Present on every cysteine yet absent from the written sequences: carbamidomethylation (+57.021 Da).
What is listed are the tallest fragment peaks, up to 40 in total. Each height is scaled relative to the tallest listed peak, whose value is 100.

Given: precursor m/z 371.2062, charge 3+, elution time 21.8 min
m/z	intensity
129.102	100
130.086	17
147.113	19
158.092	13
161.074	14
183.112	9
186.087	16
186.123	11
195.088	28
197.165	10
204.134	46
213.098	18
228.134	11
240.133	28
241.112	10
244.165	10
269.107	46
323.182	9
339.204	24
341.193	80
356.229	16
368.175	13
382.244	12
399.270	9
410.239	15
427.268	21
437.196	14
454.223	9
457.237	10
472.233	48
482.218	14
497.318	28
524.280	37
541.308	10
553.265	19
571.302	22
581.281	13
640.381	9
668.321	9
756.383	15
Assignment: KLNANVMHGK, high
Modified residues: none | Molecular formula: C47H82N16O13S | Monoisotopic mass: 1110.5968 Da | Precursor mass error: -0.0 ppm | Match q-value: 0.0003 | Residues the ladder does not order: K1-N3
Annotated peaks:
129.102	100	y1-H2O
130.086	17	y1-NH3
147.113	19	y1
158.092	13	int NA-CO
161.074	14	?
183.112	9	?
186.087	16	int NA
186.123	11	y2-H2O
195.088	28	int HG
197.165	10	?
204.134	46	y2
213.098	18	?
228.134	11	int LN
240.133	28	?
241.112	10	int MH-CO
244.165	10	?
269.107	46	int MH
323.182	9	y3-H2O
339.204	24	b3-NH3
341.193	80	y3
356.229	16	b3
368.175	13	int VMH
382.244	12	?
399.270	9	a4
410.239	15	b4-NH3
427.268	21	b4
437.196	14	?
454.223	9	y4-H2O
457.237	10	?
472.233	48	y4
482.218	14	int NVMH
497.318	28	?
524.280	37	b5-NH3
541.308	10	b5
553.265	19	?
571.302	22	y5
581.281	13	?
640.381	9	b6
668.321	9	y6-NH3
756.383	15	y7

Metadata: Digestion was done with trypsin. Spectra were recorded on Orbitrap Exploris 480 using HCD fragmentation.